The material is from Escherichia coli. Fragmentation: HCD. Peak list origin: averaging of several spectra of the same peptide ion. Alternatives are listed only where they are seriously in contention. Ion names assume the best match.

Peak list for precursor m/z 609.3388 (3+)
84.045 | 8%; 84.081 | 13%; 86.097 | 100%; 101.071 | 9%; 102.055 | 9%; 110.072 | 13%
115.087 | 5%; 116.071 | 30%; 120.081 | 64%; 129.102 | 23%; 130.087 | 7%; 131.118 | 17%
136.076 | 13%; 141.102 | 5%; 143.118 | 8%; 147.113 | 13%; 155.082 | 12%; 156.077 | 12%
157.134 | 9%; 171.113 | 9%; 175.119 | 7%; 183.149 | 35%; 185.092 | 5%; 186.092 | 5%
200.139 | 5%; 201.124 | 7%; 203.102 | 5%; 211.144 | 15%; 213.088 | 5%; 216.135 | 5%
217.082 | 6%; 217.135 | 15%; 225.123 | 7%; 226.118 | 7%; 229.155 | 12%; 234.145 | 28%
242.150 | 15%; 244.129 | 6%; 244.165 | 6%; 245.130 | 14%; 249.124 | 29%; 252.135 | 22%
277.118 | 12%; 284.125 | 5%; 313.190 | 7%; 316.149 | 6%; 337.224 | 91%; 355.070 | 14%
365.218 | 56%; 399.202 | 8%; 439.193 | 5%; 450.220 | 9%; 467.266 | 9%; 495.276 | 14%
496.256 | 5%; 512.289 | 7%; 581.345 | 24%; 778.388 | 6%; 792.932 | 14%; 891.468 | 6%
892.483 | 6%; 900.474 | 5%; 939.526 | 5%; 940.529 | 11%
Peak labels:
- y(1)+ +K, 147.113
- y(2)+ +S, 234.145
- y(4)+ +TD, 450.220
- y(14)++, 792.932
- b(2)+ +LQ, 242.150
- b(3)+ +A, 313.190
- y(1)-H2O+, 129.102
- y(1)-NH3+, 130.087
- y(2)-H2O+, 216.135
- b(2)-NH3+, 225.123
- imm E-H2O, 84.045
- imm K-NH3, 84.081
- imm L/I, 86.097
- imm Q, 101.071
- imm E, 102.055
Candidate peptides:
1. LQALNERVPELITDSK, probability 0.90
PTMs: none | Chemical formula: C79H136N22O27 | Theoretical neutral mass: 1824.9945 Da | Matched intensity: 28%